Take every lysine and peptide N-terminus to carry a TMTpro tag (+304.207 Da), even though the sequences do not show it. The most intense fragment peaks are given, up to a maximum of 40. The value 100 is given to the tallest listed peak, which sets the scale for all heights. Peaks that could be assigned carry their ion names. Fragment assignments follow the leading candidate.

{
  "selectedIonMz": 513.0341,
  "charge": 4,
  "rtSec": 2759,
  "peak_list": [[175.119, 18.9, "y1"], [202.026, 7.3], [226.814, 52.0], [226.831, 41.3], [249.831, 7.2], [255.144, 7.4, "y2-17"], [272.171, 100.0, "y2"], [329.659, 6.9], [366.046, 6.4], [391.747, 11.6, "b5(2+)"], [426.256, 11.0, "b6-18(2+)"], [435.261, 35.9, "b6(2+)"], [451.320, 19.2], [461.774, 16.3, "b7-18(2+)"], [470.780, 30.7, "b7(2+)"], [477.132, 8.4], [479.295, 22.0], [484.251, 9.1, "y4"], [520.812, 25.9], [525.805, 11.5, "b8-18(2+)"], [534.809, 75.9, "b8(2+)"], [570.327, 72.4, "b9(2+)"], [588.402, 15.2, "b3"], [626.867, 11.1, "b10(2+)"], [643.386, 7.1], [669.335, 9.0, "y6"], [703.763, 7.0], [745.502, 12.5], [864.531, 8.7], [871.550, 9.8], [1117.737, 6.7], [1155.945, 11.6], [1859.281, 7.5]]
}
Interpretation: IVAHGSAQALQANPDPR (confidence 99%)
Mods: only the fixed ones
Bond coverage: 11 of 16
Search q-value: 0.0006
Neutral mass: 2048.107 Da
Order taken from the database: I1-A3, H4-G5, A12-N13, P14-D15

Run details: The protein sample was treated with trypsin for digestion. The spectra were recorded on Orbitrap Fusion Lumos.